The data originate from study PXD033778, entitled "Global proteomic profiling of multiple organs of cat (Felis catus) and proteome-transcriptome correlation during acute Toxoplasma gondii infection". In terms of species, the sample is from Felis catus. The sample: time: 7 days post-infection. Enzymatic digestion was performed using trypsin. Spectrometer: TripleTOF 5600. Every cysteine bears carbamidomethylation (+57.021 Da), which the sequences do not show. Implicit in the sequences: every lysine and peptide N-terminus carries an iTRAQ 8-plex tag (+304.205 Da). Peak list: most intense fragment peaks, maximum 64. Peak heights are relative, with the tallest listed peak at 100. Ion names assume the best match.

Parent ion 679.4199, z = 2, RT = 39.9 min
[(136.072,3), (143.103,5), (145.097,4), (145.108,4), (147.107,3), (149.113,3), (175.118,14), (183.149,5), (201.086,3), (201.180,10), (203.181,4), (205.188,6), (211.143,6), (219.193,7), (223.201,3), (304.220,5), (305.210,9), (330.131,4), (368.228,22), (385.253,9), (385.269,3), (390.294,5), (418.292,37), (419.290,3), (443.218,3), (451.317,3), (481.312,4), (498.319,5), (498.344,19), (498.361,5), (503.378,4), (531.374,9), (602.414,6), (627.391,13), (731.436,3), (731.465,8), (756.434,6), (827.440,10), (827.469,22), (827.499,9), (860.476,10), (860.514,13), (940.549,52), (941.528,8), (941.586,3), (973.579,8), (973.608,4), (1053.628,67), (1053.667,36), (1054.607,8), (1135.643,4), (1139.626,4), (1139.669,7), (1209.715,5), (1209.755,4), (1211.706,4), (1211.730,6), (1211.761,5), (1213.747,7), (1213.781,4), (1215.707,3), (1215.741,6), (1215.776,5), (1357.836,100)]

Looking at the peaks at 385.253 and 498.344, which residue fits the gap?
gap=113.091; residue=leucine or isoleucine (L/I); residue mass=113.084

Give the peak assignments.
175.12	y1
330.13	AEE internal
368.23	y3-17
385.25	y3
390.29	a1
418.29	b1
443.22	LAEE internal
481.31	y4-17
498.34	y4
503.38	a2
531.37	b2
602.41	b3
627.39	y5
731.47	b4
756.43	y6
827.47	y7
860.51	b5
940.55	y8
973.58	b6
1357.84	p

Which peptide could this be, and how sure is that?
LLAEELPLR
How sure: high, 99%
Could also be: nothing close

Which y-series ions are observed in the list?
y1, y3, y4, y5, y6, y7 and y8.

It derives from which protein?
Dystrophin (DMD, A0ABI7Z5W7), residues 2254 to 2262.